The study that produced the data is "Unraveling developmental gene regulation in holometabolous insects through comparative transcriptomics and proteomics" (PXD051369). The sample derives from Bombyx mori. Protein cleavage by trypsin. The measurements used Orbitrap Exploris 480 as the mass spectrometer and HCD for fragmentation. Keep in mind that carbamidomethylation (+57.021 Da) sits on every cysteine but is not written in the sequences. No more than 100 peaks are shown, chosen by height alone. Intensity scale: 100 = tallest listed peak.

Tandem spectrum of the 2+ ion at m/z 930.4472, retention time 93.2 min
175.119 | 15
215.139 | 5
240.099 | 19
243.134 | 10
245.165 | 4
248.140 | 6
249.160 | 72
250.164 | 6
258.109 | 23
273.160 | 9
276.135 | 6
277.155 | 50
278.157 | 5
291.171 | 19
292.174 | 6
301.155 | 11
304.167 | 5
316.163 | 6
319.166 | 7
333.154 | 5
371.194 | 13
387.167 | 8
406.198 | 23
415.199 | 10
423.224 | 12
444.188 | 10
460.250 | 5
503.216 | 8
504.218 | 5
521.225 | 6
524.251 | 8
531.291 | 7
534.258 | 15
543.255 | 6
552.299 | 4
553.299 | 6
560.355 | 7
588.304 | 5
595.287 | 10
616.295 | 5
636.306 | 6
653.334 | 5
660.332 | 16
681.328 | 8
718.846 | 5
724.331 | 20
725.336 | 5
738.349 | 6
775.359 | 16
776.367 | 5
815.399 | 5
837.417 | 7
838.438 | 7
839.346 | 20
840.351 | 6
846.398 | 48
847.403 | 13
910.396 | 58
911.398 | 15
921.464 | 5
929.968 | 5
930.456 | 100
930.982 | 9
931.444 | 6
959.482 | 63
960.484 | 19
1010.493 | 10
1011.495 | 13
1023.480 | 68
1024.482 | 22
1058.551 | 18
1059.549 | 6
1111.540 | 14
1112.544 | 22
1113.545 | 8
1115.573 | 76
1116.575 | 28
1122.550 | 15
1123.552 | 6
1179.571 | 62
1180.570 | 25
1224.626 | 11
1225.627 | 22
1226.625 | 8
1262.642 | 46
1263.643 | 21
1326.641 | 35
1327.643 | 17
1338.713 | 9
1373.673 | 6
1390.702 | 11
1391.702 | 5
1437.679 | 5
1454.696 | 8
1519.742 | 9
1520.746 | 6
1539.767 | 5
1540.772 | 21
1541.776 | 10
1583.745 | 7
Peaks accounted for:
175.119: y_1
524.251: y_4
595.287: y_5
724.331: y_6
910.396: y_8
1023.480: y_9
1122.550: y_10
1179.571: y_11
1326.641: y_12
1454.696: y_13
1583.745: y_14
277.155: b_2
406.198: b_3
534.258: b_4
681.328: b_5
738.349: b_6
837.417: b_7
460.250: y_4-CH4SO
531.291: y_5-CH4SO
660.332: y_6-CH4SO
775.359: y_7-CH4SO
846.398: y_8-CH4SO
959.482: y_9-CH4SO
1058.551: y_10-CH4SO
1115.573: y_11-CH4SO
1262.642: y_12-CH4SO
1390.702: y_13-CH4SO
718.846: y_13-H2O++
1519.742: y_14-CH4SO
249.160: a_2
653.334: a_5
304.167: internal FGV
333.154: internal QFG
371.194: internal LEQ
250.164: a_2 isotope
278.157: b_2 isotope
725.336: y_6 isotope
776.367: y_7-CH4SO isotope
847.403: y_8-CH4SO isotope
911.398: y_8 isotope
960.484: y_9-CH4SO isotope
1024.482: y_9 isotope
1059.549: y_10-CH4SO isotope
1116.575: y_11-CH4SO isotope
1123.552: y_10 isotope
1180.570: y_11 isotope
1263.643: y_12-CH4SO isotope
1327.643: y_12 isotope
1391.702: y_13-CH4SO isotope
1520.746: y_14-CH4SO isotope
Top hit: YLEQFGVIADEATTM[+15.9949]R
Probability correct: 99%
Lower-ranked matches: nothing close
Modifications: oxidation on M15
Formula: C81H126N20O28S
Error: +1.5 ppm
Matched intensity: 65%
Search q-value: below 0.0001
Precursor neutral mass: 1858.880 Da